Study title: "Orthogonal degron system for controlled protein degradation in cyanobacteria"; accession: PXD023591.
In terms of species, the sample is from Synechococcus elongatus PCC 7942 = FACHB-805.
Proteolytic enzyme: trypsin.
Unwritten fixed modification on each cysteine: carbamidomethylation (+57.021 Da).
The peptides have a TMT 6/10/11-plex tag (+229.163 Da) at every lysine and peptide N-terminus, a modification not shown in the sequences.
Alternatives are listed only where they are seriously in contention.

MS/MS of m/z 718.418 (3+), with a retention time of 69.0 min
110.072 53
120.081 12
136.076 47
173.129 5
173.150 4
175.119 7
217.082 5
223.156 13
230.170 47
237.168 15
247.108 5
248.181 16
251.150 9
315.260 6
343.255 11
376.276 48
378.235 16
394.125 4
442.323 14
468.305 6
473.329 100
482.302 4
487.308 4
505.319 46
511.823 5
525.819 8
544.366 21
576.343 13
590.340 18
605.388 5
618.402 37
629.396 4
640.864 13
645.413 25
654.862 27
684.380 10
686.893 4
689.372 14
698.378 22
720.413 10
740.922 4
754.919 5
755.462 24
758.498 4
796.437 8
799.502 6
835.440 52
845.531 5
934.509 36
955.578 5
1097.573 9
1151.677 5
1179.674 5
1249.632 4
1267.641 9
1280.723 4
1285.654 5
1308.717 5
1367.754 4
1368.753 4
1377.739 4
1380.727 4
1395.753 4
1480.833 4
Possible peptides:
  RFLLGFSEESLTAPK | 99%
Modified residues: only the fixed ones; Formula: C94[13C]8H163N21[15N]2O27; Calculated monoisotopic mass: 2152.2298 Da; Share of listed intensity explained: 45%; Cleavages seen: 9 of 14; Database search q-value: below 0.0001; Source protein: DUF2996 domain-containing protein (Synpcc7942_1908, Q31LY1); Protein's organism: Synechococcus elongatus; Precursor neutral mass: 2152.232 Da; Order taken from the database: R1-F6
Marked peaks: 120.08 imm F, 230.17 whole tag, 237.17 y2(2+), 376.28 y1, 473.33 y2, 482.30 b6(2+), 525.82 b7(2+), 544.37 y3, 590.34 b8(2+), 629.40 b3-NH3, 645.41 y4, 654.86 b9(2+), 689.37 b10-H2O(2+), 698.38 b10(2+), 754.92 b11(2+), 758.50 y5, 796.44 b12-H2O(2+), 799.50 b5-NH3, 845.53 y6, 1151.68 a8, 1179.67 b8, 1280.72 a9, 1308.72 b9, 1367.75 a10, 1368.75 a10 iso1, 1377.74 b10-H2O, 1395.75 b10